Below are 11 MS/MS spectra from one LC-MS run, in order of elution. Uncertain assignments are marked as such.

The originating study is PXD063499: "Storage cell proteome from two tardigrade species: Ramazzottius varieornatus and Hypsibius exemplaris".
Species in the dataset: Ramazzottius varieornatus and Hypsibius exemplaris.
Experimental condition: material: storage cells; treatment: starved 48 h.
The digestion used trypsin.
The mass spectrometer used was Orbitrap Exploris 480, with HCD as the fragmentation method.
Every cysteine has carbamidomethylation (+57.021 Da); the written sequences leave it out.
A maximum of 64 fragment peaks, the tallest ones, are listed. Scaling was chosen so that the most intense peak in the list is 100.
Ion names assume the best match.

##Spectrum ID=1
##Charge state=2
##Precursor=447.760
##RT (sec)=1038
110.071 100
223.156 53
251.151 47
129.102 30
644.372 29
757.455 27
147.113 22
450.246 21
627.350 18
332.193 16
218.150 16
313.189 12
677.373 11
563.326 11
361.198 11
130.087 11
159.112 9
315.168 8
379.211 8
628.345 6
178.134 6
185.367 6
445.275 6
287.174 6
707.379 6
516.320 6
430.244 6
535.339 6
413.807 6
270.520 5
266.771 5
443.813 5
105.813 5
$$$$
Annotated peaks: 147.113: y1, 218.150: y2, 332.193: y3, 445.275: y4, 516.320: y5, 644.372: y6, 757.455: y7, 251.151: b2, 379.211: b3, 450.246: b4, 563.326: b5, 677.373: b6, 129.102: y1-H2O, 130.087: y1-NH3, 315.168: y3-NH3, 627.350: y6-NH3, 361.198: b3-H2O, 223.156: a2, 313.189: int LQA, 110.071: Imm-H
Candidate: HLQAINAK (confident, 99%)
Calculated mass: 893.5083 Da; Protein match: Angiotensin-converting enzyme (RvY_04951-1, A0A1D1UWJ8); Position in protein: 629-636; Order taken from the database: none

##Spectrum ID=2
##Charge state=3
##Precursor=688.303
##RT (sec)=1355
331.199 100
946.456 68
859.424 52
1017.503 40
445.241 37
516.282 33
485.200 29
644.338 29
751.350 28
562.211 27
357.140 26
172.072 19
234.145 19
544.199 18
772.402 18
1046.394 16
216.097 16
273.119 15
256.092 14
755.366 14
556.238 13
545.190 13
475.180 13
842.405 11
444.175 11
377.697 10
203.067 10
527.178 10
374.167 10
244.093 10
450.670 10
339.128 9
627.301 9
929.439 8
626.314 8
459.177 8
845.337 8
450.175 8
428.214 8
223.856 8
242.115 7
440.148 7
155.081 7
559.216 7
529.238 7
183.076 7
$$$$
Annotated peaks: 234.145: y2, 331.199: y3, 445.241: y4, 516.282: y5, 644.338: y6, 772.402: y7, 859.424: y8, 946.456: y9, 1017.503: y10, 751.350: y15²⁺, 172.072: b2, 273.119: b3, 475.180: b5, 562.211: b6, 428.214: y4-NH3, 755.366: y7-NH3, 377.697: y7-H2O²⁺, 842.405: y8-NH3, 929.439: y9-NH3, 256.092: b3-NH3, 544.199: b6-H2O, 545.190: b6-NH3, 155.081: int PG, 203.067: int SD, 216.097: int SQ, 242.115: int SPG, 244.093: int DQ, 357.140: int DSPG, 374.167: int QASS, 485.200: int PGSDQ, 556.238: int PGSDQA
Candidate: NGTSDSPGSDQASSQQANPSK (confident, 99%)
Calculated mass: 2061.8835 Da; Protein match: Uncharacterized protein (RvY_04649, A0A1D1UZ04); Position in protein: 445-465; Order taken from the database: N1-G2, S4-D5, P7-Q11, S20-K21

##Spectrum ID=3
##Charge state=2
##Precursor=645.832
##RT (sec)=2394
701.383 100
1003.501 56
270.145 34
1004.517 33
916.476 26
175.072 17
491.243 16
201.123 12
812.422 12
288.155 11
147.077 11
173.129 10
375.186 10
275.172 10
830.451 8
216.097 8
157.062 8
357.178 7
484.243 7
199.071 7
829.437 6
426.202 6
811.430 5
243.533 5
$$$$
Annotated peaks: 275.172: y3, 491.243: y5, 701.383: y7, 829.437: y8, 916.476: y9, 1003.501: y10, 175.072: b2, 288.155: b3, 375.186: b4, 201.123: y2-NH3, 811.430: y8-H2O, 812.422: y8-NH3, 157.062: b2-H2O, 270.145: b3-H2O, 357.178: b4-H2O, 147.077: a2, 216.097: int SQ, 484.243: int PLSEG
Candidate: SSLSSQPLSEGAK (confident, 99%)
Calculated mass: 1289.6463 Da; Protein match: Kinesin heavy chain (RvY_07638-1, A0A1D1V353); Position in protein: 442-454; Order taken from the database: P7-L8, S9-E10, G11-K13

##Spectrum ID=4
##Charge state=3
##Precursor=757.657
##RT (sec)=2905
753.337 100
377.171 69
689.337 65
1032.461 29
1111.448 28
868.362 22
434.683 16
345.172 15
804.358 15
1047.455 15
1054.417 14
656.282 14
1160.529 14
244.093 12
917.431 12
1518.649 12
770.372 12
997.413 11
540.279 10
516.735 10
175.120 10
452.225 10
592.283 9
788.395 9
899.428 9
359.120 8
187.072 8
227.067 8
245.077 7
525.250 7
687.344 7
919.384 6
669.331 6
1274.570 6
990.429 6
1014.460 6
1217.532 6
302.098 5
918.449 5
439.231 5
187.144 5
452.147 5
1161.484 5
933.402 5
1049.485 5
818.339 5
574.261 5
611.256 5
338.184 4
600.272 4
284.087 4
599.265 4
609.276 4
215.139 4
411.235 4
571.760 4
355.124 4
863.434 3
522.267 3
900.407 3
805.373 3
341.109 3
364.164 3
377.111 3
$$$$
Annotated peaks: 175.120: y1, 338.184: y2, 452.225: y3, 599.265: y4, 656.282: y5, 753.337: y6, 377.171: y6²⁺, 868.362: y7, 434.683: y7²⁺, 997.413: y8, 1054.417: y9, 1111.448: y10, 215.139: b2, 439.231: b4, 540.279: b5, 687.344: b6, 788.395: b7, 917.431: b8, 1032.461: b9, 516.735: b9²⁺, 1160.529: b10, 1217.532: b11, 609.276: b11²⁺, 1274.570: b12, 1518.649: b14, 592.283: y5-CH4SO, 689.337: y6-CH4SO, 345.172: y6-CH4SO²⁺, 804.358: y7-CH4SO, 933.402: y8-CH4SO, 990.429: y9-CH4SO, 1047.455: y10-CH4SO, 611.256: y11-H2O²⁺, 522.267: b5-H2O, 669.331: b6-H2O, 770.372: b7-H2O, 899.428: b8-H2O, 1014.460: b9-H2O, 571.760: b10-H2O²⁺, 600.272: b11-H2O²⁺, 187.144: a2, 411.235: a4, 187.072: int GE, 227.067: int ED-H2O, 244.093: int DQ, 245.077: int ED, 284.087: int GED-H2O, 302.098: int GED, 359.120: int GGED
Candidate: ITSHTFTEDQGGEDPGM[Oxidation]NYR (confident, 99%)
Calculated mass: 2269.9546 Da; Protein match: Uncharacterized protein (RvY_16233-1, A0A1D1W5F2); Position in protein: 26-45; Order taken from the database: I1-T2, S3-H4

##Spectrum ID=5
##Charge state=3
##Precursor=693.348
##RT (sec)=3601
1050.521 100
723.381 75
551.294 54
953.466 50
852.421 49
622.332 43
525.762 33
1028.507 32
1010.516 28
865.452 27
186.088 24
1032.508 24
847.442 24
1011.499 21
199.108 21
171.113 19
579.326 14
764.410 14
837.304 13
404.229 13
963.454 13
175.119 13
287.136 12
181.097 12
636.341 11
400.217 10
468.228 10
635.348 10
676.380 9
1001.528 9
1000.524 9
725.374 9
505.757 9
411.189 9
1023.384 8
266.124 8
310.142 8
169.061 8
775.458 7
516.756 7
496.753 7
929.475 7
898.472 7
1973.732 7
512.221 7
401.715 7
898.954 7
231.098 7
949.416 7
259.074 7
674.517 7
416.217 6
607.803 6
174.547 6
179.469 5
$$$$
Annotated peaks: 175.119: y1, 404.229: y3, 551.294: y4, 622.332: y5, 723.381: y6, 852.421: y7, 953.466: y8, 1050.521: y9, 525.762: y9²⁺, 186.088: b2, 287.136: b3, 400.217: b4, 636.341: b6, 764.410: b7, 865.452: b8, 1028.507: b9, 468.228: y8-H2O²⁺, 1032.508: y9-H2O, 516.756: y9-H2O²⁺, 169.061: b2-NH3, 847.442: b8-H2O, 1010.516: b9-H2O, 1011.499: b9-NH3, 505.757: b9-H2O²⁺, 1000.524: a9, 171.113: int PT-CO, 181.097: int PT-H2O, 199.108: int PT, 231.098: int TE, 266.124: int HQ, 1001.528: a9 iso1
Candidate: ANTLVHQTYPTETAFQTR (confident, 99%)
Calculated mass: 2077.0229 Da; Protein match: Nidogen-1 (RvY_07242-1, A0A1D1V1E2); Position in protein: 131-148; Order taken from the database: A1-N2, V5-H6, Q16-T17

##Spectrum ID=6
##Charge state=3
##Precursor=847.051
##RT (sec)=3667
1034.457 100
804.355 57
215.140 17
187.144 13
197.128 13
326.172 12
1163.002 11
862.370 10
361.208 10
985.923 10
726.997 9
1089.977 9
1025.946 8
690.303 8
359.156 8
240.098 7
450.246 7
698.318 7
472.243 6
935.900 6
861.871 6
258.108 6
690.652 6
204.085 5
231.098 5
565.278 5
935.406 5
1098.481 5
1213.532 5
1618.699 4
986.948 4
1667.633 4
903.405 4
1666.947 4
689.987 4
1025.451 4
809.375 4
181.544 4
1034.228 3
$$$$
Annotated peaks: 450.246: y3, 565.278: y4, 698.318: y11²⁺, 804.355: y13²⁺, 861.871: y14²⁺, 935.406: y15²⁺, 985.923: y16²⁺, 1034.457: y17²⁺, 1098.481: y18²⁺, 1163.002: y19²⁺, 1213.532: y20²⁺, 215.140: b2, 472.243: b4, 1025.451: y17-H2O²⁺, 1025.946: y17-NH3²⁺, 1089.977: y18-NH3²⁺, 197.128: b2-H2O, 326.172: b3-H2O, 187.144: a2, 231.098: int TE, 240.098: int EQ-H2O, 258.108: int EQ, 359.156: int TEQ, 862.370: y14²⁺ iso1, 935.900: y15²⁺ iso1
Candidate: ITEQPTFDPDRSQEQSDDFQR (confident, 99%)
Calculated mass: 2538.1259 Da; Protein match: UDP-glucuronosyltransferase (RvY_16276-1, A0A1D1VXV6); Position in protein: 461-481; Order taken from the database: P9-D10, R11-D17, F19-R21

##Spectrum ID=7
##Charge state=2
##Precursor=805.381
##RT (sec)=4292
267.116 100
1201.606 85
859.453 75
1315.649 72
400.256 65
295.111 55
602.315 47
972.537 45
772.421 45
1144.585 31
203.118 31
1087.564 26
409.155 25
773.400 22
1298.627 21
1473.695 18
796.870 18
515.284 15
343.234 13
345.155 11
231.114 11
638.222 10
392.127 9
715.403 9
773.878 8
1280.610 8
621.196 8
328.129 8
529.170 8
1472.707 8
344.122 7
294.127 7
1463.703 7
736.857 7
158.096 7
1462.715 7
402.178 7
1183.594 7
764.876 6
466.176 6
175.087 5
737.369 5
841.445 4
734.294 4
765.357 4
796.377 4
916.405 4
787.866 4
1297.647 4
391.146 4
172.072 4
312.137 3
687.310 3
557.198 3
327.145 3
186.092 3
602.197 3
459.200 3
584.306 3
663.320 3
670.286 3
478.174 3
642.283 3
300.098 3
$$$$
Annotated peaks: 343.234: y3, 400.256: y4, 515.284: y5, 602.315: y6, 715.403: y7, 772.421: y8, 859.453: y9, 972.537: y10, 1087.564: y11, 1144.585: y12, 1201.606: y13, 1315.649: y14, 1462.715: y15, 295.111: b2, 409.155: b3, 466.176: b4, 638.222: b6, 584.306: y6-H2O, 841.445: y9-H2O, 1183.594: y13-H2O, 1297.647: y14-H2O, 1298.627: y14-NH3, 231.114: b2-CH4SO, 345.155: b3-CH4SO, 391.146: b3-H2O, 392.127: b3-NH3, 402.178: b4-CH4SO, 459.200: b5-CH4SO, 621.196: b6-NH3, 687.310: b7-CH4SO, 267.116: a2, 796.377: parent-H2O²⁺, 796.870: parent-NH3²⁺, 172.072: int NG, 344.122: int NGGD
Candidate: M[Oxidation]FNGGDLSGISDGPVK (confident, 99%)
Calculated mass: 1608.7454 Da; Protein match: Serpin domain-containing protein (RvY_19457-1, A0A1D1WAA6); Position in protein: 343-358; Order taken from the database: P14-K16

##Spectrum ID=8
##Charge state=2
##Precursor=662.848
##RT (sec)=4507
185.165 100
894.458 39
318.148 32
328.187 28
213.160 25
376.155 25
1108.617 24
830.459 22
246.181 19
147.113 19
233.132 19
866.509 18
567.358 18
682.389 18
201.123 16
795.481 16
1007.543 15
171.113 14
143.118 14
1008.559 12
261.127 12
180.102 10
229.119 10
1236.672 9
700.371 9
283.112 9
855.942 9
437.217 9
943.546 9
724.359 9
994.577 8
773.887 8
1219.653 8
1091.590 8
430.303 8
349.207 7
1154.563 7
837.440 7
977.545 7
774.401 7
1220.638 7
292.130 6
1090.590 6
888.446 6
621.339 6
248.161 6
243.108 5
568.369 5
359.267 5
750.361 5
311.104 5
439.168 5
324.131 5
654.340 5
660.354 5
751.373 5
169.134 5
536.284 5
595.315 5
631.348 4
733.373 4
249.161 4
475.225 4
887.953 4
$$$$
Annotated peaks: 147.113: y1, 248.161: y2, 349.207: y3, 595.315: y5, 724.359: y6, 837.440: y7, 894.458: y8, 1007.543: y9, 171.113: b2, 318.148: b3, 660.354: y6-CH4SO, 830.459: y8-CH4SO, 943.546: y9-CH4SO, 143.118: a2, 654.340: parent-NH3²⁺, 376.155: int EM[Oxidation]V
Candidate: GLM[Oxidation]IGLEM[Oxidation]VTTK (confident, 99%)
Calculated mass: 1323.6778 Da; Protein match: Alanine--glyoxylate aminotransferase 2, mitochondrial (RvY_12702-1, A0A1D1VKF4); Position in protein: 423-434; Order taken from the database: G1-L2, M8-V9

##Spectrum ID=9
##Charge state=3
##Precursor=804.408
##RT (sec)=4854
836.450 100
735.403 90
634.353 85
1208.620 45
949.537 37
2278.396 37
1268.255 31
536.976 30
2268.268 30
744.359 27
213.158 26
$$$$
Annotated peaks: 634.353: y6, 735.403: y7, 836.450: y8, 949.537: y9, 1208.620: y12, 213.158: b2
Candidate: VLGMTQGTTTGGVGSDLTTGVTTTR (probable, 90%)
Calculated mass: 2410.2010 Da; Protein match: Uncharacterized protein (RvY_16235, A0A1D1VYP2); Position in protein: 93-117; Order taken from the database: V1-L2, G3-V13, G14-D16, G20-R25

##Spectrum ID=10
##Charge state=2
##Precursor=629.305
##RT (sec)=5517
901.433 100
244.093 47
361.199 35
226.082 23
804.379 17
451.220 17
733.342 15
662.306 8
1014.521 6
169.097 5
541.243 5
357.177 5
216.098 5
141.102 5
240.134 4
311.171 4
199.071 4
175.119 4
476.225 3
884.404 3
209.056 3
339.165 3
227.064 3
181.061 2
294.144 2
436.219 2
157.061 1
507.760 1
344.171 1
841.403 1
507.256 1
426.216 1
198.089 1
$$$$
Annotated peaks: 175.119: y1, 361.199: y2, 476.225: y3, 662.306: y4, 733.342: y5, 804.379: y6, 901.433: y7, 451.220: y7²⁺, 1014.521: y8, 507.760: y8²⁺, 244.093: b2, 357.177: b3, 344.171: y2-NH3, 884.404: y7-NH3, 226.082: b2-H2O, 227.064: b2-NH3, 339.165: b3-H2O, 436.219: b4-H2O, 507.256: b5-H2O, 216.098: a2, 141.102: int PA-CO, 169.097: int PA, 240.134: int PAA, 426.216: int PAAW, 541.243: int PAAWD
Candidate: ENLPAAWDWR (confident, 99%)
Calculated mass: 1256.5938 Da; Protein match: cathepsin X (RvY_05594-1, A0A1D1UVI5); Position in protein: 52-61; Order taken from the database: E1-N2

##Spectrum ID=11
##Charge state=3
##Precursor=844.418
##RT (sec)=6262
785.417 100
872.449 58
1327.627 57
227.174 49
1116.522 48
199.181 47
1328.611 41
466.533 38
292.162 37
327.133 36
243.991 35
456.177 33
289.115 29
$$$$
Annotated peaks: 785.417: y8, 872.449: y9, 1116.522: y11, 1327.627: y13, 227.174: b2, 199.181: a2, 327.133: int PND, 456.177: int EPND
Candidate: ILLSVM[Oxidation]SMLAEPNDESPANVDAAK (unlikely, 30%); ILLSVMSM[Oxidation]LAEPNDESPANVDAAK (unlikely, 25%)